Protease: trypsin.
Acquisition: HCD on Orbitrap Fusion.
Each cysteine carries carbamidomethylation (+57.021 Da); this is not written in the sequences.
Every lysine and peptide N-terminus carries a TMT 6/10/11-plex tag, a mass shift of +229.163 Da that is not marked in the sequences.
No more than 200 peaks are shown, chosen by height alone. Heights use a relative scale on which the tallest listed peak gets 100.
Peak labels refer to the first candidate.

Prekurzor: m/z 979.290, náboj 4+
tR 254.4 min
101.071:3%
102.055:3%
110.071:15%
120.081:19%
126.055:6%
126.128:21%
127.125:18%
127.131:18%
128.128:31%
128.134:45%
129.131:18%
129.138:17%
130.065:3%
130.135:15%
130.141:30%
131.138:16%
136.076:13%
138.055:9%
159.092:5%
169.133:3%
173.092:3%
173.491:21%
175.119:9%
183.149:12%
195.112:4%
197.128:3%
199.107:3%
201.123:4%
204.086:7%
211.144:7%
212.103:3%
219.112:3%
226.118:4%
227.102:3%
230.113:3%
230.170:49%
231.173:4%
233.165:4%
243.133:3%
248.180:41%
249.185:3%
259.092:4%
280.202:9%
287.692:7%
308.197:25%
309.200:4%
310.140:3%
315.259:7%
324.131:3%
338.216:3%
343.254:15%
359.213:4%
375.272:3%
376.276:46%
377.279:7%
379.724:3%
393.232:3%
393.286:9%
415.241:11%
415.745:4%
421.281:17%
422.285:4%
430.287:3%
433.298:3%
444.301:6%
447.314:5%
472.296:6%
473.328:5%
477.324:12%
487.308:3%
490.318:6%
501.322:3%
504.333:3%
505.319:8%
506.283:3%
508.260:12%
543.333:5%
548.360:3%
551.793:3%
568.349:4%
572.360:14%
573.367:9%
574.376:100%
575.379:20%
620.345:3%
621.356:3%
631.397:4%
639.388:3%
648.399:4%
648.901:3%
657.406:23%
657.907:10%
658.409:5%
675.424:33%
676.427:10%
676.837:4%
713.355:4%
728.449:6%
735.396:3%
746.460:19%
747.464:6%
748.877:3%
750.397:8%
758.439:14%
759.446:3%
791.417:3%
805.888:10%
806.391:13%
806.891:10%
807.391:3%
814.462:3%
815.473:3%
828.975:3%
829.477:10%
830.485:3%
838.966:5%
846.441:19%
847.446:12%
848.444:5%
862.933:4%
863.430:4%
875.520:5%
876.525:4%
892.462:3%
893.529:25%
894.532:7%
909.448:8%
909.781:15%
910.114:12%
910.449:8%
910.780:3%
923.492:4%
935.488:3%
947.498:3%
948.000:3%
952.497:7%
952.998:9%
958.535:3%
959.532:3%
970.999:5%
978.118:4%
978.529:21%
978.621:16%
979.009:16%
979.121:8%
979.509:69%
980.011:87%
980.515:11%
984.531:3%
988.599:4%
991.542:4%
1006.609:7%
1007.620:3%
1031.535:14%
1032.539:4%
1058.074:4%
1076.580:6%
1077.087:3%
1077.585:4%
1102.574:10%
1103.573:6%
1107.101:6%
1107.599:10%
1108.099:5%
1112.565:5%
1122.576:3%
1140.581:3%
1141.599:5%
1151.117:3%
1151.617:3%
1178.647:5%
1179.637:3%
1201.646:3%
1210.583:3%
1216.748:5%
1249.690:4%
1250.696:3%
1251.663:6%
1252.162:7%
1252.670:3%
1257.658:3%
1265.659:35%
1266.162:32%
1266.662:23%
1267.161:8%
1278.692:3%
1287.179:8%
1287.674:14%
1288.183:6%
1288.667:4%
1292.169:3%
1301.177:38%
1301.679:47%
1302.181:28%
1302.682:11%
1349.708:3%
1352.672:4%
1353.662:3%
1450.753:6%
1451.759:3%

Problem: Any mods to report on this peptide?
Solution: The answer is no.

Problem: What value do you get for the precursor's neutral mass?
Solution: Computed: 3913.131 Da. Method: (m/z − 1.00728) × 4.

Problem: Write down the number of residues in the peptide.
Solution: 33 residues.

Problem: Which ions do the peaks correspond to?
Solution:
m/z 376.276: y1
m/z 477.324: y2
m/z 574.376: y3
m/z 287.692: y3(2+)
m/z 675.424: y4
m/z 338.216: y4(2+)
m/z 746.460: y5
m/z 893.529: y6
m/z 1006.609: y7
m/z 1216.748: y9
m/z 657.406: y10(2+)
m/z 343.254: b1
m/z 444.301: b2
m/z 501.322: b3
m/z 572.360: b4
m/z 758.439: b5
m/z 829.477: b6
m/z 1031.535: b8
m/z 1102.574: b9
m/z 1352.672: b11
m/z 952.497: b16(2+)
m/z 1107.101: b19(2+)
m/z 1301.177: b23(2+)
m/z 1349.708: b24(2+)
m/z 728.449: y5-18
m/z 875.520: y6-18
m/z 988.599: y7-18
m/z 648.399: y10-18(2+)
m/z 1141.599: b20-18(2+)
m/z 1292.169: b23-18(2+)
m/z 315.259: a1
m/z 473.328: a3
m/z 173.092: int. AT
m/z 183.149: int. PL-28
m/z 195.112: int. PP
m/z 199.107: int. TP
m/z 211.144: int. PL
m/z 212.103: int. TGA-18
m/z 219.112: int. FA
m/z 226.118: int. PQ
m/z 230.113: int. TGA
m/z 308.197: int. PPI
m/z 421.281: int. PPII
m/z 568.349: int. PPIIF
m/z 639.388: int. PPIIFA
m/z 101.071: immonium Q
m/z 102.055: immonium E
m/z 120.081: immonium F
m/z 136.076: immonium Y
m/z 159.092: immonium W
m/z 230.170: intact tag
m/z 126.128: reporter ion
m/z 127.125: reporter ion
m/z 127.131: reporter ion
m/z 128.128: reporter ion
m/z 128.134: reporter ion
m/z 129.131: reporter ion
m/z 129.138: reporter ion
m/z 130.135: reporter ion
m/z 130.141: reporter ion
m/z 131.138: reporter ion
m/z 231.173: intact tag+i
m/z 309.200: int. PPI+i
m/z 377.279: y1+i
m/z 422.285: int. PPII+i
m/z 573.367: b4+i
m/z 575.379: y3+i
m/z 648.901: y10-18(2+)+i
m/z 657.907: y10(2+)+i
m/z 658.409: y10(2+)+2i
m/z 676.427: y4+i
m/z 747.464: y5+i
m/z 759.446: b5+i
m/z 830.485: b6+i
m/z 876.525: y6-18+i
m/z 894.532: y6+i
m/z 952.998: b16(2+)+i
m/z 1007.620: y7+i
m/z 1032.539: b8+i
m/z 1103.573: b9+i
m/z 1107.599: b19(2+)+i
m/z 1108.099: b19(2+)+2i
m/z 1301.679: b23(2+)+i
m/z 1302.181: b23(2+)+2i
m/z 1302.682: b23(2+)+3i

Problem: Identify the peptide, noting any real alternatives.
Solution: LTGAWASDAYSPQGLRPLVSTEAPPIIFATPTK - 99%

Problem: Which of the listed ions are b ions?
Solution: b1, b2, b3, b4, b5, b6, b8, b9, b11, b16, b19, b23 and b24.

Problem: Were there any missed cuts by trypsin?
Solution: No missed sites.